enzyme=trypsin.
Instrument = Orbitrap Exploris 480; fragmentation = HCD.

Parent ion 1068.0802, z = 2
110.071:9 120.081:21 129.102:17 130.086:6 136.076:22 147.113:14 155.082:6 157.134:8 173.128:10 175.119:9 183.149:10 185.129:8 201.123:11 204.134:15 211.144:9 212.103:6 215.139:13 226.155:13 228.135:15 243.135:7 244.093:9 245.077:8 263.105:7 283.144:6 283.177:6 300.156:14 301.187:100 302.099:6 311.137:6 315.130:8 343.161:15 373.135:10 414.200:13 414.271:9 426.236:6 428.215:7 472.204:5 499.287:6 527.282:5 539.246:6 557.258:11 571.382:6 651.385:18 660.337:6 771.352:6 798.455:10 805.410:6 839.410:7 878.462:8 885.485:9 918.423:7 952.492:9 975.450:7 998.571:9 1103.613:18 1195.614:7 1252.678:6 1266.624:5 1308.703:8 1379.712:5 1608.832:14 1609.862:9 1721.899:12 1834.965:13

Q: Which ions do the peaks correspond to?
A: 110.071 = immonium H, 129.102 = y(1)-18, 130.086 = y(1)-17, 147.113 = y(1), 204.134 = y(2), 228.135 = b(2), 283.177 = y(3)-18, 300.156 = int. DAI, 301.187 = y(3), 315.130 = int. QDA, 343.161 = b(3), 414.200 = b(4), 414.271 = y(4), 428.215 = int. QDAI, 499.287 = a(5), 527.282 = b(5), 1103.613 = y(10)-18, 1252.678 = y(11), 1266.624 = b(12), 1379.712 = b(13), 1608.832 = b(15), 1721.899 = b(16), 1834.965 = b(17)

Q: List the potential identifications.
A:
  VQDAIGSVLMHDLTQIIPGK [0.99]

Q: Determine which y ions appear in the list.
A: y1, y2, y3, y4 and y11.

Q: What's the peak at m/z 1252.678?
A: Identity of m/z 1252.678: y(11) - the last 11 residues (MHDLTQIIPGK), charge 1+.

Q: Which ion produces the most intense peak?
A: The ion y(3) gives the peak at m/z 301.187; it corresponds to the last 3 residues (PGK), charge 1+.